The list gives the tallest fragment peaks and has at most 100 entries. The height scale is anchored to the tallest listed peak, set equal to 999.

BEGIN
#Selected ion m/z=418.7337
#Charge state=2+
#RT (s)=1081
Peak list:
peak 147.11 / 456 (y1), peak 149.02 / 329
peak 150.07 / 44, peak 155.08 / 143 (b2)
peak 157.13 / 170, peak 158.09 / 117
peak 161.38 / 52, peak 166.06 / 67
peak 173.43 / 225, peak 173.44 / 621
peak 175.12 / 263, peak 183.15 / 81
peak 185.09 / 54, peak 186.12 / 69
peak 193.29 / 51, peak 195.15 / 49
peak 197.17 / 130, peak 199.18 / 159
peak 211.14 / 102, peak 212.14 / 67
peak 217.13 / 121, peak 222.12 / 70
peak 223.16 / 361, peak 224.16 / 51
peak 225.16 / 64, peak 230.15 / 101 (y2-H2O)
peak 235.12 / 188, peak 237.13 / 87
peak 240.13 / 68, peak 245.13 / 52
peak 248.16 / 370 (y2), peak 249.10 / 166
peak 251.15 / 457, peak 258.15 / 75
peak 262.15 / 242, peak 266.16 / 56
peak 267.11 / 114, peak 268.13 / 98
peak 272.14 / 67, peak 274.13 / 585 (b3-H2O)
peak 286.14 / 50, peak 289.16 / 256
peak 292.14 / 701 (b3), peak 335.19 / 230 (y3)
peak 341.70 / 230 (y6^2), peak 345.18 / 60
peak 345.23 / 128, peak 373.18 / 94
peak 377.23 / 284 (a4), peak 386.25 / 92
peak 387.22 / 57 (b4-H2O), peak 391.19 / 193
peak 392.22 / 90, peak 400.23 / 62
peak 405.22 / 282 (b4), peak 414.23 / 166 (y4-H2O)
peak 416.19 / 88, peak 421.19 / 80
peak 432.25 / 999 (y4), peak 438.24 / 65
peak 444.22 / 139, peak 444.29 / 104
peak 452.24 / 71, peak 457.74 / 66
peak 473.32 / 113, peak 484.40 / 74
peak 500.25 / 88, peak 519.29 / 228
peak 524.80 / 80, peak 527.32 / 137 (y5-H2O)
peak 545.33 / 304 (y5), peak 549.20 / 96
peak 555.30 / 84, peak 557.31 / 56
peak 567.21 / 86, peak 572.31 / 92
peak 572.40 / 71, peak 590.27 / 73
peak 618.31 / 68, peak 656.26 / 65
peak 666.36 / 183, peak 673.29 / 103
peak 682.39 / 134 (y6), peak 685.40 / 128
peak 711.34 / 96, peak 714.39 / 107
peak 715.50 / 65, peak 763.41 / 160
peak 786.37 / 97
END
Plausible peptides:
1. GPHLPSTK: secure
Mods: none; Monoisotopic mass: 835.4552 Da; Precursor error: -2.8 ppm; Explained intensity: 37%; Bonds covered: 6 of 7; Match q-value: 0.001; Species: Clostridioides difficile; Measured neutral mass: 835.453 Da

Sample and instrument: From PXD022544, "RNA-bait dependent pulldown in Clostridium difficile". Sample species: Clostridioides difficile 630. RNA-binding proteins of Clostridium difficile strain 630 were captured from cell lysate with biotinylated bait RNAs on streptavidin beads and identified by mass spectrometry. Recorded for this sample: strain: 630; material: cell lysate; extract: RNA-bait pull-down eluate (streptavidin beads). Proteolysis: trypsin. Acquisition details: instrument Orbitrap Fusion, fragmentation HCD.